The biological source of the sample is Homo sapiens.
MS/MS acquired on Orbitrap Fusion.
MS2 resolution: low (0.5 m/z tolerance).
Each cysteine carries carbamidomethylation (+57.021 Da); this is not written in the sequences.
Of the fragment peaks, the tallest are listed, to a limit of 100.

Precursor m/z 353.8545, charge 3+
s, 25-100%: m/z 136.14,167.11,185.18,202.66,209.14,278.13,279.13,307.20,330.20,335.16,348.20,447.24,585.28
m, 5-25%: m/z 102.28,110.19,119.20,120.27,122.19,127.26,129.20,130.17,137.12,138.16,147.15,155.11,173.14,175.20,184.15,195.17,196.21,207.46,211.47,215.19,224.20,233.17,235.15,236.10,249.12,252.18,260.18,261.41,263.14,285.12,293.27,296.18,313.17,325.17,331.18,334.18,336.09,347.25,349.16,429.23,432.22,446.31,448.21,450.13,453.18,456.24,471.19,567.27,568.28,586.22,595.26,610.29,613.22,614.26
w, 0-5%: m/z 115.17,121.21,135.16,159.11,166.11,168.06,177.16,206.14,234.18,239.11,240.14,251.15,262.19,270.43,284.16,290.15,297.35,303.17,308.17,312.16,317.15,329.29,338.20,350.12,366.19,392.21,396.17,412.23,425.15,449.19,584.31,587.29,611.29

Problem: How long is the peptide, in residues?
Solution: Residue count: 8.

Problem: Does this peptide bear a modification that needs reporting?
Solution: Yes, a heavy SILAC label on R2 and a heavy SILAC label on R8.

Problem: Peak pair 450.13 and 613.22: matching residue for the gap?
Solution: The observed gap, 163.09, agrees with the residue mass of tyrosine (Y), 163.06.

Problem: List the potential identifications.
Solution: ER[+10.0083]GPYVYR[+10.0083]
Chance of being right: 99%

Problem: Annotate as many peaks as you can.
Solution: y1 at 185.18, y2 at 348.20, y3 at 447.24, y4 at 610.29, b2 at 296.18, b4 at 450.13, b5 at 613.22, b5++ at 307.20, y1-H2O at 167.11, y2-H2O at 330.20, b2-H2O at 278.13, b3-H2O at 335.16, a3 at 325.17, Imm-Y at 136.14, y3 iso1 at 448.21, y4 iso1 at 611.29, b5 iso1 at 614.26

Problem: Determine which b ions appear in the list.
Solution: b2, b4 and b5.

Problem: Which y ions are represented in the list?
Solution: y1, y2, y3 and y4.

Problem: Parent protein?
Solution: Scavenger receptor class B member 1 (SCARB1, Q8WTV0), residues 88 to 95.